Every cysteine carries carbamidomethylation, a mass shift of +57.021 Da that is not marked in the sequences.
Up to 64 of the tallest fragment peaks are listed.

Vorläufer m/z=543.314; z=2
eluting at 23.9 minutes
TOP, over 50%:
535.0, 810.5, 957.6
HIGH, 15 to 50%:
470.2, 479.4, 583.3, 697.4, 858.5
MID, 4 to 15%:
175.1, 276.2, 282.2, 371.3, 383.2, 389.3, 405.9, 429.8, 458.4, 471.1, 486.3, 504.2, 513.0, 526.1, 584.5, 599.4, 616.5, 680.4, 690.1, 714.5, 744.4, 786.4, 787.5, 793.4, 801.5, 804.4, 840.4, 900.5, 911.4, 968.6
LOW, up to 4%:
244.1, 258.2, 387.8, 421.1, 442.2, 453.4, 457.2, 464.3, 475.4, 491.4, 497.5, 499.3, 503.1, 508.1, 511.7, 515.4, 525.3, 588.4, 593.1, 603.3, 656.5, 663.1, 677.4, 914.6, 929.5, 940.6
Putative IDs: {"KFLNISHAR": "99%"}
Modified residues: none | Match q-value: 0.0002
Fragment annotation:
  810.5 y7
  957.6 y8
  697.4 y6
  470.2 y4
  583.3 y5
  479.4 y8^2+
  276.2 b2
  389.3 b3
  383.2 y3
  486.3 b4-17
  616.5 b5
  599.4 b5-17
  371.3 b3-18
  175.1 y1
  680.4 y6-17
  584.5 y5 isotope
  471.1 y4 isotope
  588.4 a5
  258.2 b2-18
  940.6 y8-17
  475.4 a4

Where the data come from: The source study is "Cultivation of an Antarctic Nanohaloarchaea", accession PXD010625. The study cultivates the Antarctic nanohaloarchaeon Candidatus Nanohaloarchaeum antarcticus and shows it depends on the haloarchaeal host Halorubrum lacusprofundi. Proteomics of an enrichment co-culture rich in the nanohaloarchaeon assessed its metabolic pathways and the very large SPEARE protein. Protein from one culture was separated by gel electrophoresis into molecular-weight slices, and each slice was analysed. The sample: run type: fraction series; organism: Candidatus Nanohaloarchaeum antarcticus with Halorubrum lacusprofundi (enrichment co-culture); material: cells (whole cell protein extract); extract: SDS-PAGE gel slice, in-gel trypsin digest; fraction: gel slice below 52 kDa. The protein sample was treated with trypsin for digestion. Source instrument: Orbitrap Fusion Lumos. Fragment tolerance: 0.5 m/z.